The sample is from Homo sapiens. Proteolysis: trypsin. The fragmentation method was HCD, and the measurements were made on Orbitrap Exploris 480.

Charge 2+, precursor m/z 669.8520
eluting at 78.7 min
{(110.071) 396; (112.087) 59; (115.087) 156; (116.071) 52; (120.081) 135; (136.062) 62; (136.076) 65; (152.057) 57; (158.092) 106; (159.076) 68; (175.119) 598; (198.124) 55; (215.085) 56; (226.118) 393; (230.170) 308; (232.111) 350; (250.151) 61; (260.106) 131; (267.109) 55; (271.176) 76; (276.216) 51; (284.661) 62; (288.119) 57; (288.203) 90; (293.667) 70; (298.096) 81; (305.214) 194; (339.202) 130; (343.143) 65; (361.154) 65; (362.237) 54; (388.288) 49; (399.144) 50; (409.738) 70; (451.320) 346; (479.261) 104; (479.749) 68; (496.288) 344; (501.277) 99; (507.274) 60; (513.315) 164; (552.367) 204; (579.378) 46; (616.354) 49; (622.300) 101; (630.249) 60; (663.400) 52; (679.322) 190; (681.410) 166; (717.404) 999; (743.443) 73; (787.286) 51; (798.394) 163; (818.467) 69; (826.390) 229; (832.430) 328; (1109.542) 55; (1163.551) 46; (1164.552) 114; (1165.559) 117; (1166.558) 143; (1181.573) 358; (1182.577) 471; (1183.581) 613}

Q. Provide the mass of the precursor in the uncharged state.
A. Neutral mass: 1337.689 Da; formula: (m/z − 1.00728) × 2.

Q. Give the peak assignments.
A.
175.119,y1+ +R
288.203,y2+ +I
513.315,y4+ +PQ
717.404,y6+ +GF
832.430,y7+ +D
507.274,b2+ +[TMTpro]-SD
622.300,b3+ +D
679.322,b4+ +G
826.390,b5+ +F
158.092,y1-NH3+
271.176,y2-NH3+
496.288,y4-NH3+
798.394,a5+
339.202,int(PQI)
112.087,imm R-NH3
120.081,imm F
305.214,whole tag

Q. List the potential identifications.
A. [TMTpro]-SDDGFPQIR
Probability: 99%

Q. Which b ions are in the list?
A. b2, b3, b4 and b5.

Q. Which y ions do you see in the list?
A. y1, y2, y4, y6 and y7.